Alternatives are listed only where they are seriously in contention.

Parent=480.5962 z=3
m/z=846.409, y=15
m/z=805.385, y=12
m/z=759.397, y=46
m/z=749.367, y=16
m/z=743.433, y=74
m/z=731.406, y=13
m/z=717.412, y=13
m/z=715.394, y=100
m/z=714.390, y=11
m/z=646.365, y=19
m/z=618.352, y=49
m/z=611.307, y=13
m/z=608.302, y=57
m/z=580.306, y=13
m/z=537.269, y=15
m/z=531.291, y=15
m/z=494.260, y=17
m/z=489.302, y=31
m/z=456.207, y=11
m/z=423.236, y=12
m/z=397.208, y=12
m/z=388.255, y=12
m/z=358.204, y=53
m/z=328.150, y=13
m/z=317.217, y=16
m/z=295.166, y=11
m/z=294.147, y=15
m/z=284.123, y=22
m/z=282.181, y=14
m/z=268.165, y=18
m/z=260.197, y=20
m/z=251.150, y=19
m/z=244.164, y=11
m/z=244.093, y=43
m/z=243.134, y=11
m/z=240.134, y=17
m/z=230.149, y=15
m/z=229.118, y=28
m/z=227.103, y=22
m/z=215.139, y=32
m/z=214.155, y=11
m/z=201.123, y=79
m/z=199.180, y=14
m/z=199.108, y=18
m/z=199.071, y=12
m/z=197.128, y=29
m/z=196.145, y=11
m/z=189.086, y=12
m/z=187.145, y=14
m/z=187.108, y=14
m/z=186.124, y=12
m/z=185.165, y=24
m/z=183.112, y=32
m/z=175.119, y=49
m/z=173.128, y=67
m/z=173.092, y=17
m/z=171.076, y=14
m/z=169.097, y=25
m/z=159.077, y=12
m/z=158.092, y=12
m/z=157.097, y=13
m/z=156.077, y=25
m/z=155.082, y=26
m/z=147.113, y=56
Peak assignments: 147.113 y1 +K, 260.197 y2 +I, 317.217 y3 +G, 388.255 y4 +A, 489.302 y5 +T, 618.352 y6 +E, 715.394 y7 +P, 358.204 y7(2+), 537.269 b5-18, 608.302 b6-18, 173.092 a2, 268.165 internal PAV, 328.150 internal PET, 397.208 internal AVPE, 456.207 internal PETAG, 494.260 internal PAVPE
What it could be:
1. EAEKPAVPETAGIK 99%
Modifications: none
Elemental formula: C63H106N16O22
Protein: DNA methyltransferase 1-associated protein 1 (DMAP1, Q9NPF5)
Residues: 298-311
Species: Homo sapiens
Neutral mass: 1438.767 Da

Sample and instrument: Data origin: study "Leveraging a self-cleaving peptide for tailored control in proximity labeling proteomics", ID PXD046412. Taxonomy: Homo sapiens. Experimental condition: material: cells; extract: streptavidin pull-down of biotinylated proteins. Proteins were proteolysed with trypsin. These spectra were measured on Q Exactive HF. These are deconvoluted peaks, so an ion of higher charge, the precursor included, can appear at its 1+ m/z.